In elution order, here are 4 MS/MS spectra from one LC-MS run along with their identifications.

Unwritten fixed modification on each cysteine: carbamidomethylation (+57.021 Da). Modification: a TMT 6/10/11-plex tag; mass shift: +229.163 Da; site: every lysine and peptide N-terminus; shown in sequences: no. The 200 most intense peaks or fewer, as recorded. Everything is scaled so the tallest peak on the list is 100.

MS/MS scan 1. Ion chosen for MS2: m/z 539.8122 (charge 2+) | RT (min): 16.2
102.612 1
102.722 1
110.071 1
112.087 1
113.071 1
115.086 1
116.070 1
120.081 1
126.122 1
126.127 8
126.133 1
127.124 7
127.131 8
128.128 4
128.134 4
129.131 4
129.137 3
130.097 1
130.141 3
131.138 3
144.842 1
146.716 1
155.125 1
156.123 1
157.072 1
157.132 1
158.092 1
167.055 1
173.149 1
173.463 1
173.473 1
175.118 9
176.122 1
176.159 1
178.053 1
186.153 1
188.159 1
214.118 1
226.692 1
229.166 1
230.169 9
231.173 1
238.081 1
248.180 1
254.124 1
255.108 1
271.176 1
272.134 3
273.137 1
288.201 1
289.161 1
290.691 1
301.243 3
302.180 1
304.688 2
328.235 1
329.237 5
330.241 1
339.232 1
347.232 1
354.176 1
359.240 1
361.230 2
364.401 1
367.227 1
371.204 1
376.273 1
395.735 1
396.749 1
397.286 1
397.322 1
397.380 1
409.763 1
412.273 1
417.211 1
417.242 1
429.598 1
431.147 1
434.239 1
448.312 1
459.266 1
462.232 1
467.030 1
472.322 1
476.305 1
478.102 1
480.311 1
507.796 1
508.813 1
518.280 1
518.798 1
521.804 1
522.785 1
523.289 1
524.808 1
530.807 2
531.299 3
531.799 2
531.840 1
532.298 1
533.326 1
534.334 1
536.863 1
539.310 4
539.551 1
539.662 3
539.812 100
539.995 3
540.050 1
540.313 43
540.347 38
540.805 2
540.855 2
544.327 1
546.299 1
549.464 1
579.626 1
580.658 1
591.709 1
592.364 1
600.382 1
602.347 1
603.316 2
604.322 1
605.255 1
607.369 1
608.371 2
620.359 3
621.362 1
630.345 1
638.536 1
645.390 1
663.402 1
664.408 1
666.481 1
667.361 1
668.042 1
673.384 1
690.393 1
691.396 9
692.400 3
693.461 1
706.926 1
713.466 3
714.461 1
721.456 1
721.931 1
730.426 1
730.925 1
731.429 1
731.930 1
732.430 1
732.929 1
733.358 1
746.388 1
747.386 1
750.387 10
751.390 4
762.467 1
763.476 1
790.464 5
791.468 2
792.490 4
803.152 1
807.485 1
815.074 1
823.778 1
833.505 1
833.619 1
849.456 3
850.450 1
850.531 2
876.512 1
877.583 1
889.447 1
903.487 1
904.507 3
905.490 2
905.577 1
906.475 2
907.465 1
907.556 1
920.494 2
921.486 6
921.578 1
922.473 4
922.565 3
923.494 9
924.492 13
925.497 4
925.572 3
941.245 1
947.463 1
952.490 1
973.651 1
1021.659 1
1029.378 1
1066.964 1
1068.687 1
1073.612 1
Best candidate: VFGSAVNR
Certainty: 99%
Alternative assignments: nothing close
Intensity explained: 63% | Backbone bonds with an ion: 7 of 7 | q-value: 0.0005 | Species: Chaetomium thermophilum | Observed mass: 1077.610 Da
Annotation:
immonium R-NH3	112.087
immonium F	120.081
reporter ion	126.122
reporter ion	126.127
reporter ion	126.133
reporter ion	127.124
reporter ion	127.131
reporter ion	128.128
reporter ion	128.134
reporter ion	129.131
reporter ion	129.137
reporter ion	130.141
reporter ion	131.138
y1-NH3	158.092
y1	175.118
y1 isotope	176.122
tag ion	230.169
tag ion isotope	231.173
y2-NH3	272.134
y2-NH3 isotope	273.137
y2	289.161
a1	301.243
b1	329.237
b1 isotope	330.241
y3-NH3	371.204
a2	448.312
y4	459.266
b2	476.305
precursor-H2O^2+	530.807
precursor-NH3^2+	531.299
precursor-NH3^2+ isotope	531.799
precursor-NH3^2+ 2nd isotope	532.298
b3	533.326
b3 isotope	534.334
precursor^2+	539.812
precursor^2+ isotope	540.313
y5	546.299
a4	592.364
b4-H2O	602.347
y6	603.316
y6 isotope	604.322
b4	620.359
b4 isotope	621.362
a5	663.402
a5 isotope	664.408
b5-H2O	673.384
b5	691.396
b5 isotope	692.400
y7-NH3	733.358
y7	750.387
y7 isotope	751.390
a6	762.467
a6 isotope	763.476
b6	790.464
b6 isotope	791.468
a7	876.512
b7	904.507

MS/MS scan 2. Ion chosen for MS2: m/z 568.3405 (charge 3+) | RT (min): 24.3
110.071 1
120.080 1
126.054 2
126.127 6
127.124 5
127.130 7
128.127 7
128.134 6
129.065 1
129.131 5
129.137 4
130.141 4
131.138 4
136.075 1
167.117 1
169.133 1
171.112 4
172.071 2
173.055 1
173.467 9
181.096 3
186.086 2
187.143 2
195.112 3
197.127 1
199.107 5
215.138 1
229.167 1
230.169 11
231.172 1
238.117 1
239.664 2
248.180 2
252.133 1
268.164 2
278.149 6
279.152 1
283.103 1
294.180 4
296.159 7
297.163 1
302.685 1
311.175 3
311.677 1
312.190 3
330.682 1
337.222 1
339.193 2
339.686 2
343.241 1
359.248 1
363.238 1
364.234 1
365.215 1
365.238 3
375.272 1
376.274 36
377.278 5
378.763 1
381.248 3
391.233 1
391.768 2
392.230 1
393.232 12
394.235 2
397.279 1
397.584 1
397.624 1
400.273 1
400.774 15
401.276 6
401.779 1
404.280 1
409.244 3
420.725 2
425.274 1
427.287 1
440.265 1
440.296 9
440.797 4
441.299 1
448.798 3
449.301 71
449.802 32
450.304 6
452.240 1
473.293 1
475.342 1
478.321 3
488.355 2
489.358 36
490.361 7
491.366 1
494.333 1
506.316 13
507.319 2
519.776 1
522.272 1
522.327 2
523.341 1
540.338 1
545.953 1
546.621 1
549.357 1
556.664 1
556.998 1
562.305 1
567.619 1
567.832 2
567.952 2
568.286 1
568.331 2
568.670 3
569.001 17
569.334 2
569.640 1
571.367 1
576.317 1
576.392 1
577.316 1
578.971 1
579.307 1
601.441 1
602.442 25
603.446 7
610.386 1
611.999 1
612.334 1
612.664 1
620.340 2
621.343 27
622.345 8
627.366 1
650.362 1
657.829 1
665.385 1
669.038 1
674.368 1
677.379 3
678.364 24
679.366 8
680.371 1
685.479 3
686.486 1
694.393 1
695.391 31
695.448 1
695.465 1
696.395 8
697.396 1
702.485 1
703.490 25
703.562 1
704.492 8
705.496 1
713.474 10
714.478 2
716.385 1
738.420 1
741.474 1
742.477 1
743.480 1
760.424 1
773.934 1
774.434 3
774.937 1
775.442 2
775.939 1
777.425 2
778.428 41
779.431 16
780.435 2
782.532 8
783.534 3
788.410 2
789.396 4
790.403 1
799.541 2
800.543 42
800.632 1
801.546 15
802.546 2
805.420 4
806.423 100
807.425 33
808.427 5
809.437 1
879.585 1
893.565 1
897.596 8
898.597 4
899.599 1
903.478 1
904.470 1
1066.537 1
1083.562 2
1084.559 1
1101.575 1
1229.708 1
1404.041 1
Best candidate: YIDGQPPTLIK
Certainty: 99%
Alternative assignments: nothing close
Intensity explained: 80% | Backbone bonds with an ion: 10 of 10 | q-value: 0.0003 | Species: Chaetomium thermophilum | Observed mass: 1702.000 Da
Annotation:
reporter ion	126.127
reporter ion	127.124
reporter ion	127.130
reporter ion	128.127
reporter ion	128.134
reporter ion	129.131
reporter ion	129.137
reporter ion	130.141
reporter ion	131.138
immonium Y	136.075
internal PP-CO	167.117
internal PT-CO	171.112
internal DG	173.055
internal PT-H2O	181.096
internal GQ	186.086
internal TL-CO	187.143
internal PP	195.112
internal TL-H2O	197.127
internal PT	199.107
internal TL	215.138
tag ion	230.169
tag ion isotope	231.172
internal PPT-H2O	278.149
internal PPT-H2O isotope	279.152
internal PTL-H2O	294.180
internal PPT	296.159
internal PPT isotope	297.163
internal PTL	312.190
y4-H2O^2+	343.241
y1-NH3	359.248
a1	365.238
y1	376.274
y1 isotope	377.278
y5-H2O^2+	391.768
b1	393.232
b1 isotope	394.235
y5^2+	400.774
y5^2+ isotope	401.276
y5^2+ 2nd isotope	401.779
internal PPTL	409.244
internal PTLI	425.274
y6-H2O^2+	440.296
y6-H2O^2+ isotope	440.797
y6-H2O^2+ 2nd isotope	441.299
y6^2+	449.301
y6^2+ isotope	449.802
y6^2+ 2nd isotope	450.304
a2	478.321
y2	489.358
y2 isotope	490.361
y2 2nd isotope	491.366
b2	506.316
b2 isotope	507.319
internal PPTLI	522.327
y3	602.442
y3 isotope	603.446
b3	621.343
b3 isotope	622.345
b4	678.364
b4 isotope	679.366
b4 2nd isotope	680.371
y4-H2O	685.479
y4-H2O isotope	686.486
y4	703.490
y4 isotope	704.492
y4 2nd isotope	705.496
a5	778.428
a5 isotope	779.431
a5 2nd isotope	780.435
y5-H2O	782.532
y5-H2O isotope	783.534
b5-H2O	788.410
b5-NH3	789.396
b5-NH3 isotope	790.403
y5	800.543
y5 isotope	801.546
y5 2nd isotope	802.546
b5	806.423
b5 isotope	807.425
b5 2nd isotope	808.427
b5 3rd isotope	809.437
y6-H2O	879.585
y6	897.596
y6 isotope	898.597
y6 2nd isotope	899.599
b6	903.478
b8-H2O	1083.562
b8-H2O isotope	1084.559
b8	1101.575

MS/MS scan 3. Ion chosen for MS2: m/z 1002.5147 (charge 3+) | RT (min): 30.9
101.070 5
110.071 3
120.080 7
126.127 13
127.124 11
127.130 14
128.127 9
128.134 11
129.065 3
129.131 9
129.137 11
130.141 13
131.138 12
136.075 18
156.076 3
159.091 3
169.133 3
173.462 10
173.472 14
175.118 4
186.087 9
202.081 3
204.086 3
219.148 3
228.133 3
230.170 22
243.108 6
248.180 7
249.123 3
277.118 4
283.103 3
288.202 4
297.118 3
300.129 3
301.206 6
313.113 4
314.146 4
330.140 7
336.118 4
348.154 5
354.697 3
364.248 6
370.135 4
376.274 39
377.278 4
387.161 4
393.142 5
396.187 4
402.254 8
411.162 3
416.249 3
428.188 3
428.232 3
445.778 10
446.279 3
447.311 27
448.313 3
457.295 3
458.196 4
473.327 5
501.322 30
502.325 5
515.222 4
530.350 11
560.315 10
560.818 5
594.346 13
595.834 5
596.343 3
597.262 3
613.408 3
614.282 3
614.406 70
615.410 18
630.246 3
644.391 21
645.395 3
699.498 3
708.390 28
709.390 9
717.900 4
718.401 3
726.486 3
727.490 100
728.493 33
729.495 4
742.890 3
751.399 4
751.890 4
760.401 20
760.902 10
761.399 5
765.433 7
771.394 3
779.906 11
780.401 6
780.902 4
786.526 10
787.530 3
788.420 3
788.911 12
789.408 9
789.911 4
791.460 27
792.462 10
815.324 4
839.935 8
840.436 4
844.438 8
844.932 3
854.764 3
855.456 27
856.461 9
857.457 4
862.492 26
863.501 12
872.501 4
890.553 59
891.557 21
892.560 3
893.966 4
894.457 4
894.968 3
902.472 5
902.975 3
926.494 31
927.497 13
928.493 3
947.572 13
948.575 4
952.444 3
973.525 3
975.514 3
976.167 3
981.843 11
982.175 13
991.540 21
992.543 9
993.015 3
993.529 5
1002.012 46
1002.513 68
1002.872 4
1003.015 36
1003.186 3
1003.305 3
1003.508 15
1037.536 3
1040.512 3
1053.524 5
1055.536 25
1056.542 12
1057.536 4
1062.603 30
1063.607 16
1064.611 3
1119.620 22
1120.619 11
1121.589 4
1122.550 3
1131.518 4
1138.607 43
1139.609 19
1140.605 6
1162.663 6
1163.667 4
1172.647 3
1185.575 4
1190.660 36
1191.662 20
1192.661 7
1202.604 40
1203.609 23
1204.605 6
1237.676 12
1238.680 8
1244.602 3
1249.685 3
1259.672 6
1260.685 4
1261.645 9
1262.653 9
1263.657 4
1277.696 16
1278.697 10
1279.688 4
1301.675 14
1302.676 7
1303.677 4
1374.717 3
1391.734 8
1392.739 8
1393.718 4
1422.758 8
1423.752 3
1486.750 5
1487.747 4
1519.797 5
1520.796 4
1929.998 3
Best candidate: ATVILYGDGASNQGQVFEAFNM(ox)AK
Certainty: 99%
Alternative assignments: nothing close
Intensity explained: 74% | Backbone bonds with an ion: 22 of 23 | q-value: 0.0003 | Species: Chaetomium thermophilum | Observed mass: 3004.522 Da
Annotation:
immonium Q	101.070
immonium F	120.080
reporter ion	126.127
reporter ion	127.124
reporter ion	127.130
reporter ion	128.127
reporter ion	128.134
internal GA	129.065
reporter ion	129.131
reporter ion	129.137
reporter ion	130.141
reporter ion	131.138
immonium Y	136.075
internal QG	186.087
internal SN	202.081
internal QV	228.133
tag ion	230.170
internal NQ	243.108
internal FE-CO	249.123
internal FE	277.118
internal NQG	300.129
b1	301.206
internal QGQ	314.146
internal SNQ	330.140
internal YGD	336.118
internal FEA	348.154
y4^2+	354.697
y1	376.274
y1 isotope	377.278
internal SNQG	387.161
internal YGDG	393.142
b2	402.254
internal NQGQ	428.188
y5^2+	428.232
y2	447.311
y2 isotope	448.313
a3	473.327
b3	501.322
b3 isotope	502.325
y3-CH4SO	530.350
y3	594.346
b4	614.406
b4 isotope	615.410
y4-CH4SO	644.391
y4-CH4SO isotope	645.395
a5	699.498
y4	708.390
y4 isotope	709.390
b5	727.490
b5 isotope	728.493
b5 2nd isotope	729.495
y5-CH4SO	791.460
y5-CH4SO isotope	792.462
y5	855.456
y5 isotope	856.461
y5 2nd isotope	857.457
y6-CH4SO	862.492
y6-CH4SO isotope	863.501
b6	890.553
b6 isotope	891.557
b6 2nd isotope	892.560
y6	926.494
y6 isotope	927.497
y6 2nd isotope	928.493
b7	947.572
b7 isotope	948.575
y7-CH4SO	991.540
y7-CH4SO isotope	992.543
precursor^3+	1002.513
y7-H2O	1037.536
y7	1055.536
y7 isotope	1056.542
y7 2nd isotope	1057.536
b8	1062.603
b8 isotope	1063.607
b8 2nd isotope	1064.611
b9	1119.620
b9 isotope	1120.619
y19-NH3^2+	1131.518
y8-CH4SO	1138.607
y8-CH4SO isotope	1139.609
y8-CH4SO 2nd isotope	1140.605
a10	1162.663
a10 isotope	1163.667
b10-H2O	1172.647
y8-NH3	1185.575
b10	1190.660
b10 isotope	1191.662
b10 2nd isotope	1192.661
y8	1202.604
y8 isotope	1203.609
y8 2nd isotope	1204.605
y9-CH4SO	1237.676
y9-CH4SO isotope	1238.680
y21-NH3^2+	1244.602
b11-H2O	1259.672
b11-H2O isotope	1260.685
b11	1277.696
b11 isotope	1278.697
y9	1301.675
y9 isotope	1302.676
y9 2nd isotope	1303.677
b12-NH3	1374.717
b12	1391.734
b12 isotope	1392.739
y11-CH4SO	1422.758
y11-CH4SO isotope	1423.752
y11	1486.750
y11 isotope	1487.747
b13	1519.797
b13 isotope	1520.796

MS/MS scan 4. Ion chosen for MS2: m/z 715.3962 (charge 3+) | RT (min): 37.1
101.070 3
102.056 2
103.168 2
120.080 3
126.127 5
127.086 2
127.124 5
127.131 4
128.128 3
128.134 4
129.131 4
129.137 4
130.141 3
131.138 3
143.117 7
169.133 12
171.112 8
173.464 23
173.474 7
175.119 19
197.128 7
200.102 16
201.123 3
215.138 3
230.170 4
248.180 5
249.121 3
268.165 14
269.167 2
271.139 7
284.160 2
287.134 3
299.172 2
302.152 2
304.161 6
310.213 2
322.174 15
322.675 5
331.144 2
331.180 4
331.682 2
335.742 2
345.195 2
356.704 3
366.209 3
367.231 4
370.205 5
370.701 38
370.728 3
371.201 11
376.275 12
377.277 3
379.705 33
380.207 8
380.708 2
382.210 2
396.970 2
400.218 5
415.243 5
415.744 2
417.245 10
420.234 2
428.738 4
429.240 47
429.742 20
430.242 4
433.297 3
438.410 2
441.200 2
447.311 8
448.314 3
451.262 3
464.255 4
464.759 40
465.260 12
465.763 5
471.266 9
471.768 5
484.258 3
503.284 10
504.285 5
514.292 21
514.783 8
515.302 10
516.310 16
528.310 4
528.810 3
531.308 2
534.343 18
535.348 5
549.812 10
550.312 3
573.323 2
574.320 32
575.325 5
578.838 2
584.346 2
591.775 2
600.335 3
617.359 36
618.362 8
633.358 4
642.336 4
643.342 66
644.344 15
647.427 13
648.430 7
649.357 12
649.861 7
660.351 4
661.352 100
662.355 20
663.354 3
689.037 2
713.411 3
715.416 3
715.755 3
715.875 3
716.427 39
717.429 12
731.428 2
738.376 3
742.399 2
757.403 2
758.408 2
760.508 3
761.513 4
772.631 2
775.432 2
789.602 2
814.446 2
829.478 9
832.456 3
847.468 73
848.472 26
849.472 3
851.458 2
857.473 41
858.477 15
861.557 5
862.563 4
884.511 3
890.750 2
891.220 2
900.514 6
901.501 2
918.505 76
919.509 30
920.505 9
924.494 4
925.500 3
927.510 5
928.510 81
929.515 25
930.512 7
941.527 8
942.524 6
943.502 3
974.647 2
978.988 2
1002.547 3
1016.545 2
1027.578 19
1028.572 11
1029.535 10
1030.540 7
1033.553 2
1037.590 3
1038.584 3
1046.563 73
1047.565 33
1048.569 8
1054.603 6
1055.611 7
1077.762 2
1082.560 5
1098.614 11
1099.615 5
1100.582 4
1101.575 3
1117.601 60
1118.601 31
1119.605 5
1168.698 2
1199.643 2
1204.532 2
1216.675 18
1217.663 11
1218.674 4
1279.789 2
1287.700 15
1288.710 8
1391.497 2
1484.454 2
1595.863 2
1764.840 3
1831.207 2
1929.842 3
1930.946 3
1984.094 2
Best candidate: AMAASPVAVAQAMVTVLER
Certainty: 99%
Alternative assignments: nothing close
Intensity explained: 62% | Backbone bonds with an ion: 14 of 18 | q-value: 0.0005 | Species: Chaetomium thermophilum | Observed mass: 2143.167 Da
Annotation:
immonium Q	101.070
immonium E	102.056
reporter ion	126.127
reporter ion	127.124
reporter ion	127.131
reporter ion	128.128
reporter ion	128.134
reporter ion	129.131
reporter ion	129.137
reporter ion	130.141
reporter ion	131.138
internal VA-CO	143.117
internal PV-CO	169.133
internal VA	171.112
y1	175.119
internal PV	197.128
internal AQ	200.102
internal VT	201.123
tag ion	230.170
internal PVA	268.165
internal PVA isotope	269.167
internal AQA	271.139
internal SPV	284.160
y2-NH3	287.134
internal VAQ	299.172
internal AMV	302.152
y2	304.161
internal QAM	331.144
internal PVAV	367.231
internal AVAQ	370.205
y3-NH3	400.218
y3	417.245
b3	503.284
b3 isotope	504.285
y9-H2O^2+	514.783
y4	516.310
b4	574.320
b4 isotope	575.325
y5-NH3	600.335
y5	617.359
y5 isotope	618.362
a5	633.358
b5-H2O	643.342
b5-H2O isotope	644.344
b5	661.352
b5 isotope	662.355
b5 2nd isotope	663.354
a7	829.478
y7	847.468
y7 isotope	848.472
y7 2nd isotope	849.472
b7	857.473
b7 isotope	858.477
a8	900.514
y8	918.505
y8 isotope	919.509
y8 2nd isotope	920.505
b8	928.510
b8 isotope	929.515
b8 2nd isotope	930.512
b9	1027.578
y9-NH3	1029.535
y9-NH3 isotope	1030.540
y9	1046.563
y9 isotope	1047.565
y9 2nd isotope	1048.569
b10	1098.614
b10 isotope	1099.615
y10-NH3	1100.582
y10	1117.601
y10 isotope	1118.601
y10 2nd isotope	1119.605
y11-NH3	1199.643
y11	1216.675
y12	1287.700
y12 isotope	1288.710

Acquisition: The sample was taken from Thermochaetoides thermophila. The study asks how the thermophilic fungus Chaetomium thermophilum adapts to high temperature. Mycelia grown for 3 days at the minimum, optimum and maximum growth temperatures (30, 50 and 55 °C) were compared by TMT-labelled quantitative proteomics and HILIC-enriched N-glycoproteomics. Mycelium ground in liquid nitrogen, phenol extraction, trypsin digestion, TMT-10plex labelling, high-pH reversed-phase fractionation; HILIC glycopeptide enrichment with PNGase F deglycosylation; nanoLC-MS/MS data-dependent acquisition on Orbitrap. Conditions of this sample: strain: CGMCC 3.17990; material: mycelium; medium: CCM medium; time: 3 days growth; temperature: 30, 50 and 55 °C mixed in one TMT set; fraction: 11. Proteins were digested with trypsin. The fragmentation method was HCD, and the measurements were made on Q Exactive Plus.